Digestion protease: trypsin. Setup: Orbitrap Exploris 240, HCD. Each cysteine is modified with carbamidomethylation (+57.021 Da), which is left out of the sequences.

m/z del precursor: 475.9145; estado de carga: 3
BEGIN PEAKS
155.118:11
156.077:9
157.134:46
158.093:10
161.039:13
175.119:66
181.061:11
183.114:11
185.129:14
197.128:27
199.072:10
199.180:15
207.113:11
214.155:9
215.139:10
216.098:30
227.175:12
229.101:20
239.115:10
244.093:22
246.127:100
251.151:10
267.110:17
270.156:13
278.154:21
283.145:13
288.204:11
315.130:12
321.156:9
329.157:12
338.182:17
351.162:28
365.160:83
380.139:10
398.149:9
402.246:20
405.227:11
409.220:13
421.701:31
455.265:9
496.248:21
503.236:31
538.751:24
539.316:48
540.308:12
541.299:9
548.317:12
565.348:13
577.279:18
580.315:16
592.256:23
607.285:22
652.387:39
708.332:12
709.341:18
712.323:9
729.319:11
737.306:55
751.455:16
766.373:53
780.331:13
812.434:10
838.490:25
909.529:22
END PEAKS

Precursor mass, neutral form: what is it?
Evaluating 3 × (m/z − 1.00728) gives 1424.722 Da.

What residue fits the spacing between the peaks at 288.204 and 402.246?
With a residue mass of 114.043, asparagine (N) matches the gap of 114.042.

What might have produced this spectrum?
CLNEASVLHNLR (confidence 99%)

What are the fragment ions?
- y1+, 175.119
- y2+, 288.204
- y3+, 402.246
- y4++, 270.156
- y5+, 652.387
- y6+, 751.455
- y7+, 838.490
- y8+, 909.529
- y8++, 455.265
- y1-NH3+, 158.093
- a2+, 246.127
- internal-NEA, 315.130

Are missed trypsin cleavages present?
It has none.

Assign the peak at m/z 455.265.
Peak at m/z 455.265, assigned y8++: the last 8 residues (ASVLHNLR), charge 2+.